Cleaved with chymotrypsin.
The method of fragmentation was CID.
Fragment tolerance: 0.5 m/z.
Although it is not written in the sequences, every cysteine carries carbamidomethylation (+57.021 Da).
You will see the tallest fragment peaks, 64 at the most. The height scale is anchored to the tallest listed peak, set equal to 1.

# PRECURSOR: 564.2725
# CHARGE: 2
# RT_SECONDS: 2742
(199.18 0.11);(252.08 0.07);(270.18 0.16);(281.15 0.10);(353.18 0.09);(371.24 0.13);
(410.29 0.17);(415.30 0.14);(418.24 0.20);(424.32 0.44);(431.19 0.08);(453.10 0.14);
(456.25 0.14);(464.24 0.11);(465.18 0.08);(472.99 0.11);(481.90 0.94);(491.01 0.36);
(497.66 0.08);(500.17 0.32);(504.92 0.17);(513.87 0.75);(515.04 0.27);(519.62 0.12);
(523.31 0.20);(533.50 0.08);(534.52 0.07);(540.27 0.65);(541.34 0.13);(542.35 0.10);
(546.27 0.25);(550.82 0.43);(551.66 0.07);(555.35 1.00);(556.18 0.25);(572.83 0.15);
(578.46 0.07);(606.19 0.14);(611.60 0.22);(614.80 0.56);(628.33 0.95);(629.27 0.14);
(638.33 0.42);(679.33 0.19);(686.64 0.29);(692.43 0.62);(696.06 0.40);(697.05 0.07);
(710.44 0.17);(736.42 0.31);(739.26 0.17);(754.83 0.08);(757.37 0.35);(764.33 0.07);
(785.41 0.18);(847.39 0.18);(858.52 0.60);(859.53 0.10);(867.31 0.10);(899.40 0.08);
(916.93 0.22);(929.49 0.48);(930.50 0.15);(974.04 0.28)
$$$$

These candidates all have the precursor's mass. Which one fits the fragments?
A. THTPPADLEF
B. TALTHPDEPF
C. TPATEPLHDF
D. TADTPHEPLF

C, which is TPATEPLHDF. The number of matched b and y ions is 4 for A, 4 for B, 16 for C and 4 for D.

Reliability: 99%
Fragment matches: 199.18 -> b2; 252.08 -> b3-H2O; 270.18 -> b3; 281.15 -> y2; 353.18 -> b4-H2O; 371.24 -> b4; 418.24 -> y3; 424.32 -> b8^2; 481.90 -> b9^2; 500.17 -> b5; 513.87 -> y9^2; 555.35 -> p-H2O^2; 628.33 -> y5; 629.27 -> y5 iso1; 692.43 -> b7-H2O; 710.44 -> b7; 757.37 -> y6; 847.39 -> b8; 858.52 -> y7; 859.53 -> y7 iso1; 929.49 -> y8; 930.50 -> y8 iso1